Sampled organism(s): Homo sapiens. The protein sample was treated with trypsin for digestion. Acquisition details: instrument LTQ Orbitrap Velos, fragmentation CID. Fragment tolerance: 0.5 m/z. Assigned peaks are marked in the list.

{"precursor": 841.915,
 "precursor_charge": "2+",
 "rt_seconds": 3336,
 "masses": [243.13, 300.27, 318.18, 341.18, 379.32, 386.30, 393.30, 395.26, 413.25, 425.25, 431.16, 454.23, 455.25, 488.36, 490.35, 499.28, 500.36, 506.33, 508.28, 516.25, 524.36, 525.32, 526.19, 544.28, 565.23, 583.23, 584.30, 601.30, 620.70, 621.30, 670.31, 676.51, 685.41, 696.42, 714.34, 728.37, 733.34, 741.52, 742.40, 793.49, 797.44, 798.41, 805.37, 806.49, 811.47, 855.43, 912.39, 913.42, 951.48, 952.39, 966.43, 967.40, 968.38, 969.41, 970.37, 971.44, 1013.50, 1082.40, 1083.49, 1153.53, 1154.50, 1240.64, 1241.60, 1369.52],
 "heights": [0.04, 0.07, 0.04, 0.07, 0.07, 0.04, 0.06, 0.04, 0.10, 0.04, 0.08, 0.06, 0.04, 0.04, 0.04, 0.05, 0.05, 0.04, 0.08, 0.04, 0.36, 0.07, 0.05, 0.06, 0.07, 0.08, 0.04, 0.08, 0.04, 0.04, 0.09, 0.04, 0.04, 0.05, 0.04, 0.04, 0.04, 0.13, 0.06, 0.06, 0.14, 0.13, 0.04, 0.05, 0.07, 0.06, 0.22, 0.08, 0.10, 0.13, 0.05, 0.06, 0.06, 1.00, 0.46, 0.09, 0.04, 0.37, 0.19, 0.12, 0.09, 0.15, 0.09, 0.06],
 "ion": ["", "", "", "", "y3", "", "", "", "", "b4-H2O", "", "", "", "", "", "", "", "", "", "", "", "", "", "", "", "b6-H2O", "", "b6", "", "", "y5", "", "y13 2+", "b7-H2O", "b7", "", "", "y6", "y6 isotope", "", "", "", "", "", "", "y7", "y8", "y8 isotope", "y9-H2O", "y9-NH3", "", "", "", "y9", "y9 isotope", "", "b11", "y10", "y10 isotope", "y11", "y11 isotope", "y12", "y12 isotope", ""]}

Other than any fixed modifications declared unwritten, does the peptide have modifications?
Yes, namely a heavy SILAC label on K16.

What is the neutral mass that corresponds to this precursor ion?
The calculation (m/z − 1.00728) × 2 returns 1681.815 Da.

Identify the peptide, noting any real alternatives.
#1 EAIESAIGGNAYQHSK(+8.01) - 0.99

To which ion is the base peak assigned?
The signal at m/z 969.41 corresponds to y9, namely the last 9 residues (GGNAYQHSK), charge 1+.

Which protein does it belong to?
Dynein light chain Tctex-type 1 (DYNLT1, P63172), residues 23 to 38.

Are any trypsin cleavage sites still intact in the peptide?
No, none.

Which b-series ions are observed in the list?
b6, b7 and b11.